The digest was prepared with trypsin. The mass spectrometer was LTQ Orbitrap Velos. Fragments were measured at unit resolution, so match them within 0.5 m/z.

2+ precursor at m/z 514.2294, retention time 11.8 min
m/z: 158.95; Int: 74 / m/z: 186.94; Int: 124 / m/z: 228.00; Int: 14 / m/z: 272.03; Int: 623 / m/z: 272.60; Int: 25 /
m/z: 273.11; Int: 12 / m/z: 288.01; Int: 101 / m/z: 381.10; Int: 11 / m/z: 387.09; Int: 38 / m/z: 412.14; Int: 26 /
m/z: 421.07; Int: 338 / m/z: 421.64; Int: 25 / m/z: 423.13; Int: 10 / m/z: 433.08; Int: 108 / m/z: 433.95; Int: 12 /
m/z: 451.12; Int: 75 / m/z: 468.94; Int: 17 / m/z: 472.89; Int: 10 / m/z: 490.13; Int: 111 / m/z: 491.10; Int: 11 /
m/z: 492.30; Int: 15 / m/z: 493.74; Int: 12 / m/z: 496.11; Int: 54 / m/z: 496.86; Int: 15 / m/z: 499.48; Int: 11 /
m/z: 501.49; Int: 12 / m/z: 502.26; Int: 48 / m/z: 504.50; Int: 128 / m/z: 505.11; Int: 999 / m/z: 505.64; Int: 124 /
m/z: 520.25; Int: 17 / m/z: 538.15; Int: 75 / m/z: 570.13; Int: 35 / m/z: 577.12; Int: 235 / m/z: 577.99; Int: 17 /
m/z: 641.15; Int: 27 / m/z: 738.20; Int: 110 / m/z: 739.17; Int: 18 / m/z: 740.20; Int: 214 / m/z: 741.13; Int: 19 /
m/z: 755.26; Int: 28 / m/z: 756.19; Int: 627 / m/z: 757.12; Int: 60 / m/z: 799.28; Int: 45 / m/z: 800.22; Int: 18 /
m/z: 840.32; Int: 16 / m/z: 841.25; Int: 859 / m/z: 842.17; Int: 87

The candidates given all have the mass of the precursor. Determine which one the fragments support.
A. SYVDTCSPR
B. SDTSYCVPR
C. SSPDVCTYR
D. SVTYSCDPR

Option D: SVTYSCDPR.

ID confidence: high
Fragment matches: 272.03 [y2], 387.09 [y3], 490.13 [y4], 577.12 [y5], 740.20 [y6], 841.25 [y7], 421.07 [y7 2+], 186.94 [b2], 288.01 [b3], 451.12 [b4], 538.15 [b5], 641.15 [b6], 756.19 [b7], 412.14 [y7-H2O 2+], 433.08 [b4-H2O], 738.20 [b7-H2O], 158.95 [a2], 505.11 [precursor-H2O 2+], 433.95 [b4-H2O isotope], 491.10 [y4 isotope], 577.99 [y5 isotope], 739.17 [b7-H2O isotope], 741.13 [y6 isotope], 757.12 [b7 isotope], 842.17 [y7 isotope]